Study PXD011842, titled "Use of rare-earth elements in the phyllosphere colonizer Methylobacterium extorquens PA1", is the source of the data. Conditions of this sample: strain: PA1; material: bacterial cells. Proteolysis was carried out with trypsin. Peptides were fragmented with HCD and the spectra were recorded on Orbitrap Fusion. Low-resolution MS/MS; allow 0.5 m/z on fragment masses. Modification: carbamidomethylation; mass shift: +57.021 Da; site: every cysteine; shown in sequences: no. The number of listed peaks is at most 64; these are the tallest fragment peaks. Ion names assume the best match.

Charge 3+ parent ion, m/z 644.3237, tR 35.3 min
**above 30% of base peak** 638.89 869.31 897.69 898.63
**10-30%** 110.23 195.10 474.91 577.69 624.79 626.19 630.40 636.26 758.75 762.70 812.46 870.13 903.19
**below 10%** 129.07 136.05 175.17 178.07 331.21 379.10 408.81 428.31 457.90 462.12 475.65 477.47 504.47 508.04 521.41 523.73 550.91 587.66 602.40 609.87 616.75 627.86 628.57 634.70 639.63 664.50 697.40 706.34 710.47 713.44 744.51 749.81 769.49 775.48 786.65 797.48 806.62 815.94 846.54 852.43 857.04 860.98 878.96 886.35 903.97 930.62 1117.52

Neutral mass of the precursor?
By the relation M = (m/z − 1.00728) × 3, M is 1929.949 Da.

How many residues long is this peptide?
16 residues.

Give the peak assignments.
y1 +R: 175.17
y7++: 474.91
y10++ +LGE: 624.79
y12++ +IY: 762.70
y14++ +NV: 869.31
y15++ +G: 897.69
b2 +HG: 195.10
b5 +NVI: 521.41
b7 +YL: 797.48
b13++: 758.75
b15++ +IQ: 878.96
immonium H: 110.23
immonium Y: 136.05

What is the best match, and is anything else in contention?
- HGNVIYLGERECSIQR 99%

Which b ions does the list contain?
b2, b5, b7, b13 and b15.